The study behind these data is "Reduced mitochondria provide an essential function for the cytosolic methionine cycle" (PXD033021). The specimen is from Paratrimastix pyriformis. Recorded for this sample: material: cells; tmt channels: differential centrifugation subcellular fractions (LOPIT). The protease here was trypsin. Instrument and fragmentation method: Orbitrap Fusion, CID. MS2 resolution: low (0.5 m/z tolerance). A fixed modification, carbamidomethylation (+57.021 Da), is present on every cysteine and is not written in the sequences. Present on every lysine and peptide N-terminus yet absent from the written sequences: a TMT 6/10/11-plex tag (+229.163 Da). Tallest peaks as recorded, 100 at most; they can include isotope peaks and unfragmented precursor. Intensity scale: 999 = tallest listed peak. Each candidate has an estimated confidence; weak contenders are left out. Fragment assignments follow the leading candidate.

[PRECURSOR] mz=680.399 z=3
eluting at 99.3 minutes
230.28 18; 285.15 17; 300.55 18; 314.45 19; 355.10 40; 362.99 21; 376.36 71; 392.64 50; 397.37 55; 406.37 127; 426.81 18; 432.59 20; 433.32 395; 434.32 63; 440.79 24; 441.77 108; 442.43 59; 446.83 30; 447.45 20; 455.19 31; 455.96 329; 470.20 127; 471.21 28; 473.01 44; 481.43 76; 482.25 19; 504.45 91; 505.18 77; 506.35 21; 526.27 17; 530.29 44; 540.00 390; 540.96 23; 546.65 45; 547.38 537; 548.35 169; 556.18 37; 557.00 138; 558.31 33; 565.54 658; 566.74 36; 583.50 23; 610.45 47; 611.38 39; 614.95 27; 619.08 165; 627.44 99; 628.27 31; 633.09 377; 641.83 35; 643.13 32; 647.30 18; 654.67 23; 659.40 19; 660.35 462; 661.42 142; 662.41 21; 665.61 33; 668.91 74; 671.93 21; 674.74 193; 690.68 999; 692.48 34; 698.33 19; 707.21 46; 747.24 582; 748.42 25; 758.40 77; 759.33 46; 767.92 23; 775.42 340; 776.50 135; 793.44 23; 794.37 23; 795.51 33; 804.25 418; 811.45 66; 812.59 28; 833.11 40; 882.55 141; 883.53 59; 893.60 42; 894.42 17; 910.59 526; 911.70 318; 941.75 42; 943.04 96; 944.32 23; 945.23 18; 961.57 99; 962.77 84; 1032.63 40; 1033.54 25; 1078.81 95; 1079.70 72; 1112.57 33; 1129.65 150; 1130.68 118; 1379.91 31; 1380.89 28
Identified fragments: y1 +K 376.36; y2 +G 433.32; y3 +N 547.38; y4 +L 660.35; y5 +D 775.42; y6 +W 961.57; y7 +A 1032.63; y8 +P 1129.65; y8++ 565.54; y9++ +V 614.95; b4 627.44; b6 +PS 811.45; b6++ 406.37; b7 +V 910.59; b7++ 455.96; b8++ +P 504.45; b9 +A 1078.81; b9++ 540.00; b10++ +W 633.09; b11 +D 1379.91; b11++ 690.68; b12++ +L 747.24; b13++ +N 804.25; y3-NH3 530.29; y5-NH3 758.40; y8-NH3 1112.57; b4-NH3 610.45; b7-NH3 893.60; a7 882.55; prec-H2O+++ 674.74; y2 isotope 434.32; y3 isotope 548.35; b4 isotope 628.27; y4 isotope 661.42; y5-NH3 isotope 759.33; y5 isotope 776.50; b6 isotope 812.59; b7-NH3 isotope 894.42; b7 isotope 911.70; y7 isotope 1033.54; b9 isotope 1079.70; y8 isotope 1130.68; b11 isotope 1380.89
Interpretation: RGLAPSVPAWDLNGK (confidence 0.99)
Mods: only the fixed ones
Chemical formula: C87[13C]8H153N23[15N]2O24
Monoisotopic mass: 2038.1729 Da
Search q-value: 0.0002